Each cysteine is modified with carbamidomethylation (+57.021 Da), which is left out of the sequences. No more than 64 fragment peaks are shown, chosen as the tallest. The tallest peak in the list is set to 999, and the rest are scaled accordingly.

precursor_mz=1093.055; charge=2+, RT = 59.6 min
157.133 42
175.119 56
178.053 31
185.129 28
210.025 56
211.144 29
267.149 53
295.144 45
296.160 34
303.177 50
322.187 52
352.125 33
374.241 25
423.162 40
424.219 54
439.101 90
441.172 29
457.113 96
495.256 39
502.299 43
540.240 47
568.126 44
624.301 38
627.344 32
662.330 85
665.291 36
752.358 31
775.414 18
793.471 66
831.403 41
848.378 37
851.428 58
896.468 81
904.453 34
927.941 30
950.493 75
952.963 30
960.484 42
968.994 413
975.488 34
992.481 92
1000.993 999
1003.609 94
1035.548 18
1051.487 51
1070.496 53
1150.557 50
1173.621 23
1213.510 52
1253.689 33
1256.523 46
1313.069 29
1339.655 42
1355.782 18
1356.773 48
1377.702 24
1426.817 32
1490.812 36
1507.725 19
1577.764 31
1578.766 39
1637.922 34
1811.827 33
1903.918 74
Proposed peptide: ALPPTQAEQVVM[Oxidation]EICQNLK (confident, 99%)
Explained intensity: 54% | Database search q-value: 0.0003 | Protein match: Slr1342 protein (slr1342, P74079) | Stretches of unproven order: A1-L2, P4-Q6, A7-E8, Q9-V10, N17-K19
Marked peaks: 374.24 = y3; 502.30 = y4; 662.33 = y5; 775.41 = y6; 904.45 = y7; 1051.49 = y8; 1150.56 = y9; 1377.70 = y11; 1577.76 = y13; 1903.92 = y16; 1000.99 = y17²⁺; 185.13 = b2; 1035.55 = b10; 968.99 = y17-CH4SO²⁺; 992.48 = y17-NH3²⁺; 157.13 = a2; 296.16 = PPT internal; 424.22 = PPTQ internal; 495.26 = PPTQA internal; 624.30 = PPTQAE internal; 1578.77 = y13 13C

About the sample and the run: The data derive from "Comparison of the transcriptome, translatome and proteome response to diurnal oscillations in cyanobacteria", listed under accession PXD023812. Sample species: Synechocystis sp. PCC 6803 substr. GT-I. Sample details: strain: PCC 6803 substrain GT-I; material: cells; medium: BG-11; setting: turbidostat photobioreactor, artificial day-night light regime, 7% CO2. The protease used was trypsin. Which instrument and fragmentation? Q Exactive HF and HCD.